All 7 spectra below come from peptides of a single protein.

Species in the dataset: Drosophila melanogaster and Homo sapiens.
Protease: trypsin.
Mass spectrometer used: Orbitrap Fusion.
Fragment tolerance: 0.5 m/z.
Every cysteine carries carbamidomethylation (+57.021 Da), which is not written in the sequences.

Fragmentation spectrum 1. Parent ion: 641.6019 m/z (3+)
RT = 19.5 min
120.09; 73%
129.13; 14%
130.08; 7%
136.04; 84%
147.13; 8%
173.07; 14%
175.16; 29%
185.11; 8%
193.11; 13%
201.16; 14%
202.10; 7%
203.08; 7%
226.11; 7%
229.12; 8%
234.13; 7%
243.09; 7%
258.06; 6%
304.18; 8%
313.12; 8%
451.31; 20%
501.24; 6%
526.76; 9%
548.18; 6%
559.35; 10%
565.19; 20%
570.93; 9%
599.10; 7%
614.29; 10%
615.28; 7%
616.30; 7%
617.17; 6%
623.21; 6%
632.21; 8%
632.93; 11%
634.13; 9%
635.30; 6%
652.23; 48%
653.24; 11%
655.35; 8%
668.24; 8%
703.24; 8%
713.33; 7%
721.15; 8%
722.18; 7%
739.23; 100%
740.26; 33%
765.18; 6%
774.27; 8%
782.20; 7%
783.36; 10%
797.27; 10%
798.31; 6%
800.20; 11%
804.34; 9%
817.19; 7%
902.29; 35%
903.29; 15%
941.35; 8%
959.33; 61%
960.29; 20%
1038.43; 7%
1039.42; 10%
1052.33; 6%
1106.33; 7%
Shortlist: {"DSQNNGSNFGYSSNFER": "99%"}
Peak annotations:
ion	m/z
immonium F	120.09
immonium Y	136.04
y1	175.16
b2	203.08
y3 2+	226.11
y2	304.18
b3-H2O	313.12
y4-NH3	548.18
y4	565.19
b6-NH3	599.10
y5	652.23
y5 13C	653.24
b7	703.24
y6	739.23
y6 13C	740.26
y14 2+	797.27
b8-NH3	800.20
b8	817.19
y7	902.29
y7 13C	903.29
y8-H2O	941.35
y8	959.33
y8 13C	960.29
y9	1106.33

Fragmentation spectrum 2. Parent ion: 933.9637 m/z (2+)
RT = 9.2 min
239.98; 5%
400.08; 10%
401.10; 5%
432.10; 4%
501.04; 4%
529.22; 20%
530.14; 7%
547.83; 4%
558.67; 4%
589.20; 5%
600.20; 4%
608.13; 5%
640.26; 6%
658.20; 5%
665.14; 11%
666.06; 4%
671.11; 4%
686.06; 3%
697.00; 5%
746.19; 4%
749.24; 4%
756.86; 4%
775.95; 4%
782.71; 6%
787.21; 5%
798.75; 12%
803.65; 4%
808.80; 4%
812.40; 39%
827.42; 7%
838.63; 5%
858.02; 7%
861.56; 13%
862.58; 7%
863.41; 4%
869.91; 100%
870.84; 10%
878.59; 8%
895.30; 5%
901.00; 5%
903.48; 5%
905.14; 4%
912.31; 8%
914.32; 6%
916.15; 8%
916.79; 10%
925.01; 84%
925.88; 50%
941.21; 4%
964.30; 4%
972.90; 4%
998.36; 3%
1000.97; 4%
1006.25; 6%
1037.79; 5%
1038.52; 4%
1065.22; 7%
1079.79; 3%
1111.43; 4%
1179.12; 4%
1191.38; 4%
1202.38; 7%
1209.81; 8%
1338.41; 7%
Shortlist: {"YSREETSKVEEERPK": "99%"}
Peak annotations:
ion	m/z
y3	400.08
y4	529.22
y4 13C	530.14
y5-H2O	640.26
y5	658.20
b5	665.14
b5 13C	666.06
b6-NH3	749.24
y6	787.21
y13 2+	808.80
b13 2+	812.40
prec-H2O 2+	925.01
b8-NH3	964.30
b10-H2O	1191.38
y10	1202.38
b11	1338.41

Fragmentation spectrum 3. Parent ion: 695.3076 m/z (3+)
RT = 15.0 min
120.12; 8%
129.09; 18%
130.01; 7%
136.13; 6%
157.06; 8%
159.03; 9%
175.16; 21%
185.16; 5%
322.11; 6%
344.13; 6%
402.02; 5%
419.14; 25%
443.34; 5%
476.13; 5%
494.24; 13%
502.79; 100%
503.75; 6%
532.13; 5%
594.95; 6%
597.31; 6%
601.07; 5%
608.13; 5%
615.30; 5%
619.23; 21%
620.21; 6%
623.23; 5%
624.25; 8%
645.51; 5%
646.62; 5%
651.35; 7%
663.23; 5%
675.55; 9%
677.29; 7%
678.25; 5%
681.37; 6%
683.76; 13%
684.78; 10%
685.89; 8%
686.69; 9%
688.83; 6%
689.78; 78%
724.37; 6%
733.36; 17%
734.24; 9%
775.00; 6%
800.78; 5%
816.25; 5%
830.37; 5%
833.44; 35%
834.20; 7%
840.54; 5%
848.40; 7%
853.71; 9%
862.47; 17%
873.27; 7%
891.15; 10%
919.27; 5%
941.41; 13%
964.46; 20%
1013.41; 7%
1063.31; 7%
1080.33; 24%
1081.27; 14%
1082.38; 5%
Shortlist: {"RFDGFGNNGDNRDSGNWR": "99%"}
Peak annotations:
ion	m/z
immonium F	120.12
a1	129.09
y1-H2O	157.06
immonium W	159.03
y1	175.16
y2-NH3	344.13
b3	419.14
b4	476.13
y8 2+	502.79
y5	619.23
y5 13C	620.21
b5	623.23
b6-NH3	663.23
b12 2+	675.55
b13 2+	733.36
y6	734.24
y15 2+	833.44
b16-H2O 2+ or b16-NH3 2+	853.71
b16 2+	862.47
y16 2+	891.15
y17 2+	964.46
b10	1080.33
b10 13C	1081.27

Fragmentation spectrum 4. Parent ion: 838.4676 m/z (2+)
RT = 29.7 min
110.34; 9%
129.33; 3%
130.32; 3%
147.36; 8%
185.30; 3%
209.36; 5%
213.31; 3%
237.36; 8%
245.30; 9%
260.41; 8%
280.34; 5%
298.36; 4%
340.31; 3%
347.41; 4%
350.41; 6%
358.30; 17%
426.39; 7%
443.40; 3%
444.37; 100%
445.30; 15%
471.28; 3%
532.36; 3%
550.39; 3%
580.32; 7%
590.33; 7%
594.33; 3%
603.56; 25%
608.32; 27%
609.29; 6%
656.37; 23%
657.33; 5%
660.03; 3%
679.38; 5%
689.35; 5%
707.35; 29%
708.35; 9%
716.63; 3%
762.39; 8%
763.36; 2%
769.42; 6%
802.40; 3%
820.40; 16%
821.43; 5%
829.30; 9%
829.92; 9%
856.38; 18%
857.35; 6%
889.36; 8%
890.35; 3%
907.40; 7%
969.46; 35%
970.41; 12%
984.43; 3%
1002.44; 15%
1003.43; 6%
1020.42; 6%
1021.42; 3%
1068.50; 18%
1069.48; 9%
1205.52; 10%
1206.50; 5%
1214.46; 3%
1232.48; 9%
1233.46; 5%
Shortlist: {"EDLIHVLSLPDPSIK": "99%"}
Peak annotations:
ion	m/z
immonium H	110.34
y1	147.36
b2	245.30
b3-H2O	340.31
y3	347.41
b3	358.30
y4-H2O	426.39
y4	444.37
y4 13C	445.30
b4	471.28
a5	580.32
b5-H2O	590.33
y11 2+	603.56
b5	608.32
b5 13C	609.29
y6	656.37
y6 13C	657.33
y12 2+	660.03
a6	679.38
b6-H2O	689.35
b6	707.35
b6 13C	708.35
y13 2+	716.63
y7	769.42
b7-H2O	802.40
b7	820.40
b7 13C	821.43
prec-H2O 2+	829.30
y8	856.38
y8 13C	857.35
b8-H2O	889.36
b8-H2O 13C	890.35
b8	907.40
y9	969.46
y9 13C	970.41
b9-H2O	1002.44
b9-H2O 13C	1003.43
b9	1020.42
b9 13C	1021.42
y10	1068.50
y10 13C	1069.48
y11	1205.52
y11 13C	1206.50
b11	1232.48
b11 13C	1233.46

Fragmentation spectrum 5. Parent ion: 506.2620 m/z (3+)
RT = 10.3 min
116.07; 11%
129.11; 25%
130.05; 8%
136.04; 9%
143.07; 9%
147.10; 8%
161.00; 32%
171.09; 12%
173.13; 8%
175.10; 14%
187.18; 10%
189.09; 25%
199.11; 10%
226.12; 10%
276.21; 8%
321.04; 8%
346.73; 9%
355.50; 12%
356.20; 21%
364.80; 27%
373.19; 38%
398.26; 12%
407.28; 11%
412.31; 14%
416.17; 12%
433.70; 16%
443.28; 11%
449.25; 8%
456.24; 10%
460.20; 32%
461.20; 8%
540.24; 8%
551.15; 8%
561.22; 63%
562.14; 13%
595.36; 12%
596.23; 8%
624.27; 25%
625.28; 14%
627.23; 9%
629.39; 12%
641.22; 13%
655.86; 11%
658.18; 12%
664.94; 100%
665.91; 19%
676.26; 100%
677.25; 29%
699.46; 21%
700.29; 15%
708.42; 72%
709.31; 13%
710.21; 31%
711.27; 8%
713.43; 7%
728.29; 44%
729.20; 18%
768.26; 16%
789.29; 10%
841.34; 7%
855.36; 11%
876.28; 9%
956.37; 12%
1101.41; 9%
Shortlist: {"TSARPQSIDTSPTR": "99%"}
Peak annotations:
ion	m/z
a2	161.00
b2-H2O	171.09
y1	175.10
y3 2+	187.18
b2	189.09
y2	276.21
b6 2+	321.04
b7 2+	364.80
y3	373.19
b4-H2O	398.26
b8-H2O 2+	412.31
b4	416.17
y4	460.20
y4 13C	461.20
y10 2+	551.15
y5	561.22
y5 13C	562.14
b6-NH3	624.27
b6-NH3 13C	625.28
y11 2+	629.39
b6	641.22
y12 2+	664.94
y6	676.26
y6 13C	677.25
y13-H2O 2+	699.46
y13 2+	708.42
b7	728.29
b7 13C	729.20
y7	789.29
b8	841.34
y8	876.28
b9	956.37
y10	1101.41

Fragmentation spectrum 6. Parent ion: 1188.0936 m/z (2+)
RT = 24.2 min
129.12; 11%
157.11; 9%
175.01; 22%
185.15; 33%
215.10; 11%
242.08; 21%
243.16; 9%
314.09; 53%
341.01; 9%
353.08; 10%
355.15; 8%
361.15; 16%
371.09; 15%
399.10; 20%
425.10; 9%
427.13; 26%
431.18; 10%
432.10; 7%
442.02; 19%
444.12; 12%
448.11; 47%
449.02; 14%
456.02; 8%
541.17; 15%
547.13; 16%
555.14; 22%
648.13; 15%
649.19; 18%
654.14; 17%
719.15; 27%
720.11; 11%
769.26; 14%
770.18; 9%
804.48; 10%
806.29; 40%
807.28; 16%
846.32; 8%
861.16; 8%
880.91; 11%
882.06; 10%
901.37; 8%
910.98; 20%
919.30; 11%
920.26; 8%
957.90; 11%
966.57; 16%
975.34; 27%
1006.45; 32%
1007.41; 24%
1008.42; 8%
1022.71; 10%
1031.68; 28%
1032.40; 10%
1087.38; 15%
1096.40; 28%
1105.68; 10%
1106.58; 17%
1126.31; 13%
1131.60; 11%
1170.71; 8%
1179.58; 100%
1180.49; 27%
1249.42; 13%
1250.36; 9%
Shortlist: {"LAELQVDKNDNESLSATVSWR": "99%"}
Peak annotations:
ion	m/z
a2	157.11
y1	175.01
b2	185.15
b3	314.09
y2	361.15
a4	399.10
b4	427.13
y3	448.11
y3 13C	449.02
y4	547.13
b5	555.14
y5	648.13
b6	654.14
y6	719.15
y6 13C	720.11
b7	769.26
b7 13C	770.18
y7	806.29
y7 13C	807.28
y8-H2O	901.37
y16 2+	910.98
y8	919.30
y8 13C	920.26
y9	1006.45
y9 13C	1007.41
y18 2+	1031.68
b10	1126.31
y20 2+	1131.60
y11	1249.42
y11 13C	1250.36

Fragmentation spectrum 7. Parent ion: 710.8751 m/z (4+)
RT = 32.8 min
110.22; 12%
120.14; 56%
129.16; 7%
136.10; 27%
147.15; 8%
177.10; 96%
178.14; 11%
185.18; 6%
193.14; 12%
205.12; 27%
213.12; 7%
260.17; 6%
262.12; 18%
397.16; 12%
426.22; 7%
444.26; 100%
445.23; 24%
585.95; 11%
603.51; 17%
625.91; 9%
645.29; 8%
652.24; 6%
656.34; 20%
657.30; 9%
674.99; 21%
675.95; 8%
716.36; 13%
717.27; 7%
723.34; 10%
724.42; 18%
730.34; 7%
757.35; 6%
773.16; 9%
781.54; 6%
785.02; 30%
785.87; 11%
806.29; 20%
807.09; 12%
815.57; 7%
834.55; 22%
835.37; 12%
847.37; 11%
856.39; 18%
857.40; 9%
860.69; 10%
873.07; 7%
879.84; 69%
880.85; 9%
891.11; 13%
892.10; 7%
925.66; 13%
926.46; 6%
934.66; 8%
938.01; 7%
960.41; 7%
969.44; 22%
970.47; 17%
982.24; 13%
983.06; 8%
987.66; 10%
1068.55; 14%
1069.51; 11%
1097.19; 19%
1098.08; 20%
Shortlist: {"GFGYVELENREDLIHVLSLPDPSIK": "99%"}
Peak annotations:
ion	m/z
immonium F	120.14
y1-H2O	129.16
immonium Y	136.10
y1	147.15
a2	177.10
b2	205.12
b4 2+	213.12
y2	260.17
b3	262.12
a4	397.16
y4-H2O	426.22
y4	444.26
y4 13C	445.23
y11 2+	603.51
y6	656.34
y6 13C	657.30
y13 2+	716.36
y19 3+	730.34
y21 3+	806.29
y8	856.39
y8 13C	857.40
y23 3+	879.84
y9	969.44
y9 13C	970.47
y10	1068.55
y10 13C	1069.51

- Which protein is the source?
  Eukaryotic initiation factor 4B (eIF4B, Q7PLL3, Drosophila melanogaster).

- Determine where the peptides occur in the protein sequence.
  GFGYVELENREDLIHVLSLPDPSIK (122-146), EDLIHVLSLPDPSIK (132-146), RFDGFGNNGDNRDSGNWR (169-186), DSQNNGSNFGYSSNFER (188-204), TSARPQSIDTSPTR (227-240), YSREETSKVEEERPK (261-275), LAELQVDKNDNESLSATVSWR (353-373).

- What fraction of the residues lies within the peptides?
  In residues: 110 of 459, or 24%.